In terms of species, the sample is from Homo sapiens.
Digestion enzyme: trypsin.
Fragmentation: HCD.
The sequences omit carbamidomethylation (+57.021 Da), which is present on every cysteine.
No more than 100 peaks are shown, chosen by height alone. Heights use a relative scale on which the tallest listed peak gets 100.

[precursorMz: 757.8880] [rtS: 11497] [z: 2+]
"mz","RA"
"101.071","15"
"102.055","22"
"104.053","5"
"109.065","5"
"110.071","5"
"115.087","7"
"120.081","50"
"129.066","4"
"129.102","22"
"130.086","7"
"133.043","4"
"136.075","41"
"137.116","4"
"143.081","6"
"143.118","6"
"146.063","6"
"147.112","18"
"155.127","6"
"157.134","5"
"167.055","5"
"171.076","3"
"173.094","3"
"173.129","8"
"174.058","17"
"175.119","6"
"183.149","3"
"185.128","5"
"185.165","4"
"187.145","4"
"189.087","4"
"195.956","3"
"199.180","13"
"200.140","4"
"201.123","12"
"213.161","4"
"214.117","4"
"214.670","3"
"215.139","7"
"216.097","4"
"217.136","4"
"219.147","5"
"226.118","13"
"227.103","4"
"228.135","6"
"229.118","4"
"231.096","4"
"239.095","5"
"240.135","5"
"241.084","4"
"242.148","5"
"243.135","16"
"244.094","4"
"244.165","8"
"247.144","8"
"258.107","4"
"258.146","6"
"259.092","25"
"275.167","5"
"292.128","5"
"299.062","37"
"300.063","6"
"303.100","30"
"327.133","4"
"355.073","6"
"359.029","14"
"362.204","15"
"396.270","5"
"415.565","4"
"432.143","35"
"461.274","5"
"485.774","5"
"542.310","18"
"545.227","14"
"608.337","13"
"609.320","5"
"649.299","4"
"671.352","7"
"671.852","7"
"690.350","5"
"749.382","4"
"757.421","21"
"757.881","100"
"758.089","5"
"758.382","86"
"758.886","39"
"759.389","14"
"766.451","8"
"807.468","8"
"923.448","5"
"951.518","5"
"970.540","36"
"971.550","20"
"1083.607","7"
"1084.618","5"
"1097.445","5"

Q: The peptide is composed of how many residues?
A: It has 12 residues.

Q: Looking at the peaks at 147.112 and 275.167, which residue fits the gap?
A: The peaks are 128.055 apart, matching glutamine (Q) with residue mass 128.059.

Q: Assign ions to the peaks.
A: y1 +K = 147.112, y2 +Q = 275.167, y3 +S = 362.204, y4 +V = 461.274, y5 +F = 608.337, y7 +AK = 807.468, y8 +Y = 970.540, y8++ = 485.774, y9 +I = 1083.607, y9++ = 542.310, y11++ +EE = 671.352, b1 +(ac)-M = 174.058, b2 +E = 303.100, b3 +E = 432.143, b4 +I = 545.227, y1-H2O = 129.102, y1-NH3 = 130.086, y2-NH3 = 258.146, a1 = 146.063, prec++ = 757.881, int(AK) = 200.140, int(EI-CO) = 215.139, int(SQ) = 216.097, int(FV-CO) = 219.147, int(EE-CO) = 231.096, int(EI) = 243.135, int(FV) = 247.144, int(EE) = 259.092, Q immonium = 101.071, E immonium = 102.055, M immonium = 104.053, F immonium = 120.081, Y immonium = 136.075, y11++ isotope = 671.852, prec++ isotope = 758.382, prec++ 2nd isotope = 758.886, prec++ 3rd isotope = 759.389, y8 isotope = 971.550, y9 isotope = 1084.618

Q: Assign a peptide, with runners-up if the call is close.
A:
  (ac)-MEEIYAKFVSQK (99%)

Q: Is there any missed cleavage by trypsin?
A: Missed cleavage count: 1; located after K7.

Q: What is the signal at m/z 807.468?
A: That peak, m/z 807.468, is y7: the last 7 residues (AKFVSQK), charge 1+.

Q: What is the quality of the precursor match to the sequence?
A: Error +8.4 ppm vs. calculated m/z 757.8816.

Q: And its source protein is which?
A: Nucleoporin Nup43 (NUP43, Q8NFH3), residues 1 to 12.